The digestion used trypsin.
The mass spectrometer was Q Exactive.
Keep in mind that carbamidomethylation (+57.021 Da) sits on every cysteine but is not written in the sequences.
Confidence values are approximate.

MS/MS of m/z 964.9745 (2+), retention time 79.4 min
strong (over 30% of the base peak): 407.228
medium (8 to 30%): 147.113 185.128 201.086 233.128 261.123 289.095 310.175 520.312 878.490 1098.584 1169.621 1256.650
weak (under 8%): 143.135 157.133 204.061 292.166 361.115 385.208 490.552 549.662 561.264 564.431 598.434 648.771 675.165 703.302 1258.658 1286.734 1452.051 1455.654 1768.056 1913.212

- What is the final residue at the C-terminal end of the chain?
  Lysine, symbol K.

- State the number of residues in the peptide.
  Number of residues: 18.

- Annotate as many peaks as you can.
  y1+ +K	147.113
y2+ +Y	310.175
y3+ +P	407.228
y4+ +I	520.312
y8+	878.490
y10+ +GY	1098.584
y11+ +A	1169.621
y12+ +S	1256.650
b2+ +LA	185.128
b4+ +AE	385.208
y2-H2O+	292.166
a2+	157.133
internal-AE	201.086
internal-PY-CO	233.128
internal-PY	261.123
internal-CQ	289.095
internal-AEC	361.115

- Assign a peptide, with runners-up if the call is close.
  LAAECQSAGYSGTLIPYK [confident, 99%]

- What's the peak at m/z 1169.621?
  mz=1169.621; ion=y11+; description=the last 11 residues (AGYSGTLIPYK), charge 1+

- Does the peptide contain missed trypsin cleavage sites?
  Missed cleavages: none.

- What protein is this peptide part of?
  Dehydrogenase/reductase SDR family member 11 (DHRS11, A0A671YFM2), residues 46 to 63.